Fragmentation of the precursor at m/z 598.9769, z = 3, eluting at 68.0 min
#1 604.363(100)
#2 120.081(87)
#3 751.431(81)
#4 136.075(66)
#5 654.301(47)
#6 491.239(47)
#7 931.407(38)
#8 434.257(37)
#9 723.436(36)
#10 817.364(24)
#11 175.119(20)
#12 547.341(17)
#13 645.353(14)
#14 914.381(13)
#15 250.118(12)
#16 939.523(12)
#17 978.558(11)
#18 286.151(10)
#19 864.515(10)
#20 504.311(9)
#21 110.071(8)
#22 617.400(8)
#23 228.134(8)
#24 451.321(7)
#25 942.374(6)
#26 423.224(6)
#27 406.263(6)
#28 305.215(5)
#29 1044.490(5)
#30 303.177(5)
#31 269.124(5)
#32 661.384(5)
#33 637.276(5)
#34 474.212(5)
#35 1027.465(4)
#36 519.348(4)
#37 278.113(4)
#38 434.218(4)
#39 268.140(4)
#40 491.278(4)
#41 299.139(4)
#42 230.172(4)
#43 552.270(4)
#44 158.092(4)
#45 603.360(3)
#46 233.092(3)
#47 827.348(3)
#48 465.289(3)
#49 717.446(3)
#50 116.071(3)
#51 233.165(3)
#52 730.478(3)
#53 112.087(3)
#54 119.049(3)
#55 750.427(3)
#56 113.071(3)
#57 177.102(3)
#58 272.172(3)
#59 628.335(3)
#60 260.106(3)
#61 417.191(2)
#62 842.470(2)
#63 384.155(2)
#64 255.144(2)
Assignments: 175.12 (y1); 303.18 (y2); 434.22 (y3); 491.24 (y4); 654.30 (y5); 817.36 (y6); 931.41 (y7); 1044.49 (y8); 434.26 (b1); 547.34 (b2); 604.36 (b3); 751.43 (b4); 864.52 (b5); 978.56 (b6); 158.09 (y1-NH3); 286.15 (y2-NH3); 417.19 (y3-NH3); 474.21 (y4-NH3); 637.28 (y5-NH3); 914.38 (y7-NH3); 1027.47 (y8-NH3); 406.26 (a1); 519.35 (a2); 723.44 (a4); 228.13 (internal IN); 250.12 (internal NY-CO); 260.11 (internal MQ); 278.11 (internal NY); 384.16 (internal YYG); 112.09 (imm(R-NH3)); 120.08 (imm(F)); 136.08 (imm(Y)); 305.22 (cleaved tag)
Candidate: (tmtpro)-EIGFINYYGMQR - confident, 99%
Modifications: a TMTpro tag on the N-terminus
Monoisotopic mass: 1793.9095 Da
Precursor mass error: -0.4 ppm
Share of listed intensity explained: 83%
Cleavages seen: 11 of 11
Neutral mass: 1793.909 Da
Stretches of unproven order: none

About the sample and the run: The specimen is from Homo sapiens. Sample details: material: cells. The proteins had been digested by trypsin. Fragmentation used: HCD.